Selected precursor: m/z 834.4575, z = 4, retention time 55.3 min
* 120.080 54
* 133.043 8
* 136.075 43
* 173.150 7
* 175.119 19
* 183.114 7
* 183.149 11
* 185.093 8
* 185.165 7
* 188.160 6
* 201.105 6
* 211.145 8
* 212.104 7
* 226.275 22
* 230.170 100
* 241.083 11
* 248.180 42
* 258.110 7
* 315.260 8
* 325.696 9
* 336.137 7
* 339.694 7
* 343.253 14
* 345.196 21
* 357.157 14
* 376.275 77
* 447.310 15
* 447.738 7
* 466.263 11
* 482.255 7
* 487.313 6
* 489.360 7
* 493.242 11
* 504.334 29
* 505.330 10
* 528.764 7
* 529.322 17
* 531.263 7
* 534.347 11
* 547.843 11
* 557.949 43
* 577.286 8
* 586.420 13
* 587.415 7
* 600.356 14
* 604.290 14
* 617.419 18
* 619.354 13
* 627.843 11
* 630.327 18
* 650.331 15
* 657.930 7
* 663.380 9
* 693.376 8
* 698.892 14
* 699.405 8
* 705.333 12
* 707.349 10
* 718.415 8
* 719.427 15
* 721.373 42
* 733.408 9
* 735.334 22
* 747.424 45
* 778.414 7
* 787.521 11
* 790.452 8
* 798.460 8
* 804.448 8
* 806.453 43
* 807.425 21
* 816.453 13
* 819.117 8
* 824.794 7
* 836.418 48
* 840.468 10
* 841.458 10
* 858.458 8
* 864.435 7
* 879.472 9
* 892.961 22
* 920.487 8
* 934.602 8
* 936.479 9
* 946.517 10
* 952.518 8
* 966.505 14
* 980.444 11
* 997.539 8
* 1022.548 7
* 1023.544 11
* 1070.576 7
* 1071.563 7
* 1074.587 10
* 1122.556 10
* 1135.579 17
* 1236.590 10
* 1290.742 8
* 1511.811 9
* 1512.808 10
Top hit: [TMT6plex]-K[TMT6plex]VEAAHC[Carbamidomethyl]AAC[Carbamidomethyl]DLFIPMQFGIIQK[TMT6plex]
Assignment confidence: very high
Modified residues: a TMT 6/10/11-plex tag on the N-terminus, a TMT 6/10/11-plex tag on K1, carbamidomethylation on C7, carbamidomethylation on C10 and a TMT 6/10/11-plex tag on K23; Precursor mass error: +0.0 ppm; Organism: Homo sapiens; Stretches of unproven order: K1-H6, C7-A9, C10-D11, M16-F18, G19-I20
Peak assignments: 230.170 -> cleaved tag; 376.275 -> y1+; 120.080 -> imm F; 836.418 -> b11++; 557.949 -> b11+++; 504.334 -> y2+; 892.961 -> b12++; 617.419 -> y3+; 966.505 -> b13++; 698.892 -> b9++; 357.157 -> int PMQ; 787.521 -> y5+; 547.843 -> b6++; 466.263 -> b9+++; 1290.742 -> y9+; 133.043 -> imm C(cam); 1071.563 -> b15++

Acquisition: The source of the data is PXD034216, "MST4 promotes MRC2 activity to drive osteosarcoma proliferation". The origin of the sample is Homo sapiens. The sample: strain: SaOS-2; material: osteosarcoma cells; tmt mix: MST4 overexpression and empty vector control, three replicates each. The protease here was trypsin. MS2 spectra: HCD, acquired on Orbitrap Fusion.